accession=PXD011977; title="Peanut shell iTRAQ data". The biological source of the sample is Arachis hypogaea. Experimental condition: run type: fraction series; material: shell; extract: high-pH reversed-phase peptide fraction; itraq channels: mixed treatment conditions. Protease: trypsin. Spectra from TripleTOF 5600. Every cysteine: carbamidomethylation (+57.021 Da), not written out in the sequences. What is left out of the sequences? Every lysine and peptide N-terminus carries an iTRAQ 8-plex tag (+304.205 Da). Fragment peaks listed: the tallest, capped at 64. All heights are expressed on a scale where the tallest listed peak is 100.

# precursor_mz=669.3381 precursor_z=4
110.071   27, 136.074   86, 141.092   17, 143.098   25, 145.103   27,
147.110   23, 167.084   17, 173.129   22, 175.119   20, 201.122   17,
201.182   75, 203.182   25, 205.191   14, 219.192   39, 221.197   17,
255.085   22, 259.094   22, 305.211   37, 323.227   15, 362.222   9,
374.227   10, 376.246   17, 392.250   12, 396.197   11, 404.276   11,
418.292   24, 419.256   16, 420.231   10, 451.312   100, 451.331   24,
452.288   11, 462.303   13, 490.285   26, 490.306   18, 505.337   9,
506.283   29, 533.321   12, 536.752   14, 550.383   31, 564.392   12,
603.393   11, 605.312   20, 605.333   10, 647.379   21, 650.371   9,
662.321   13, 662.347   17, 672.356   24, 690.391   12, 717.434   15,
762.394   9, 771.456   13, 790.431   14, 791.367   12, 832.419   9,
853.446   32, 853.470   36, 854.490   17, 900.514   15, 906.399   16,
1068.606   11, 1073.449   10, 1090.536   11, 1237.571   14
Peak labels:
y1 451.31
y2 550.38
b2 419.26
b3 490.29
b4 605.31
b5 662.35
b6 791.37
b7 906.40
b10 1237.57
a3 462.30
imm. Y 136.07
tag ion 305.21
ID: GGADGEDTTEVTVYDYFVK (highly likely)
Modified residues: only the fixed ones | Mass error: -1.4 ppm | Explained intensity: 29% | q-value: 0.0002 | Organism: Arachis hypogaea | Order taken from the database: G1-G2, T8-E10, V11-F17